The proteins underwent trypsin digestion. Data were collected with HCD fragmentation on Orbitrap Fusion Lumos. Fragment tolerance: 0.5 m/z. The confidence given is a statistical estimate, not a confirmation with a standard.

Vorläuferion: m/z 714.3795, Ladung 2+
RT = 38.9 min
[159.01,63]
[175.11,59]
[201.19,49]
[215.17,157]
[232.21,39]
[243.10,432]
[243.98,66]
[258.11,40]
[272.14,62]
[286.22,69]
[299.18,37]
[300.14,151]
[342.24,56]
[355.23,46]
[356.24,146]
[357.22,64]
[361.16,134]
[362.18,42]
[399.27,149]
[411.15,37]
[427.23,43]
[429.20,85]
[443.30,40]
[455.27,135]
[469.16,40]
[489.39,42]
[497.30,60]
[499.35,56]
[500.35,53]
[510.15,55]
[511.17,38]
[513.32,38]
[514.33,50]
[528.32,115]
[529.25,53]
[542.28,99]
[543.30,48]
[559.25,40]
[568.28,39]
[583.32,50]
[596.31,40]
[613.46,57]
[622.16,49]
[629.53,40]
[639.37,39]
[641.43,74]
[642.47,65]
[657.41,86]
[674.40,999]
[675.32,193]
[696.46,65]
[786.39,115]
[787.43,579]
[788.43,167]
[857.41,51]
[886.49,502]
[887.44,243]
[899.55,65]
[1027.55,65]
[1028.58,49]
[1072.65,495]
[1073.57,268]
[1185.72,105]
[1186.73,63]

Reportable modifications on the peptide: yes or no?
No, none to report.

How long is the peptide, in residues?
12 amino acid residues.

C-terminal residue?
R (arginine).

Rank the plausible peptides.
1. IEIWVIPTDEGR | high

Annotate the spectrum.
mz,ion
175.11,y1
232.21,y2
361.16,y3
674.40,y6
787.43,y7
886.49,y8
1072.65,y9
1185.72,y10
243.10,b2
356.24,b3
542.28,b4
641.43,b5
559.25,y5-H2O
657.41,y6-NH3
514.33,a4
613.46,a5
215.17,a2 or y2-NH3
159.01,imm(W)
362.18,y3 isotope
543.30,b4 isotope
675.32,y6 isotope
788.43,y7 isotope
887.44,y8 isotope
1073.57,y9 isotope
1186.73,y10 isotope